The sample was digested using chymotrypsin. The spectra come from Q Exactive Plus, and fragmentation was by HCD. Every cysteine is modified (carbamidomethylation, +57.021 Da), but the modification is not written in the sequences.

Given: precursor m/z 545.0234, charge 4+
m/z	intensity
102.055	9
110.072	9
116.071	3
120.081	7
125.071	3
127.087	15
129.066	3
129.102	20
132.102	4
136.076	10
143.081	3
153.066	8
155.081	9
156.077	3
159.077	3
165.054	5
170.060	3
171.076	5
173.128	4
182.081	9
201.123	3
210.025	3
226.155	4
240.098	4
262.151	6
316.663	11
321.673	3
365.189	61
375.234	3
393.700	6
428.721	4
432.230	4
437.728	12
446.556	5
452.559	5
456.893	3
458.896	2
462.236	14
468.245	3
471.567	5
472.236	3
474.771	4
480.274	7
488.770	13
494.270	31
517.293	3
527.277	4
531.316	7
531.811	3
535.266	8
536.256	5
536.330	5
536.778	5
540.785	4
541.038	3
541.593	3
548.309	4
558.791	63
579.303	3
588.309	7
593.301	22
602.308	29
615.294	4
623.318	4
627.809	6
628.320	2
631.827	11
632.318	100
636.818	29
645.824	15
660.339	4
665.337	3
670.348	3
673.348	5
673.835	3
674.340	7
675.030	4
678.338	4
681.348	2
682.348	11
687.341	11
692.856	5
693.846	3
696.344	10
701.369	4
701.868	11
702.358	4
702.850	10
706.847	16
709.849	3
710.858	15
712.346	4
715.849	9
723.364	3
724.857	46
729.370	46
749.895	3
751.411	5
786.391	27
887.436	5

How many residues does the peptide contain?
Its length is 20 residues.

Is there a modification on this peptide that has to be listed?
No modifications to list.

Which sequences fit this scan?
1) TRRASQSSLESSTGPPCIRS | almost certain, 99%

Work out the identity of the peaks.
immonium E = 102.06, int. GP-CO = 127.09, int. GP = 155.08, int. AS = 159.08, int. SL-CO = 173.13, int. SL = 201.12, y2 = 262.15, y5++ = 316.66, y6++ = 365.19, y3 = 375.23, y7++ = 393.70, b8-H2O++ = 428.72, b8++ = 437.73, b9++ = 494.27, int. PCIR = 527.28, y4 = 535.27, b10++ = 558.79, b11-H2O++ = 593.30, b11++ = 602.31, y5-NH3 = 615.29, y5 = 632.32, b12-H2O++ = 636.82, b12++ = 645.82, b13-H2O++ = 687.34, b13++ = 696.34, y6-NH3 = 712.35, b14-H2O++ = 715.85, b14++ = 724.86, y6 = 729.37, y7 = 786.39, y8 = 887.44

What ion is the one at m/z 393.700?
Ion y7++ is the peak at m/z 393.700: the last 7 residues (GPPCIRS), charge 2+.

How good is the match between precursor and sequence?
Error in ppm: -0.5 (calculated m/z 545.0236).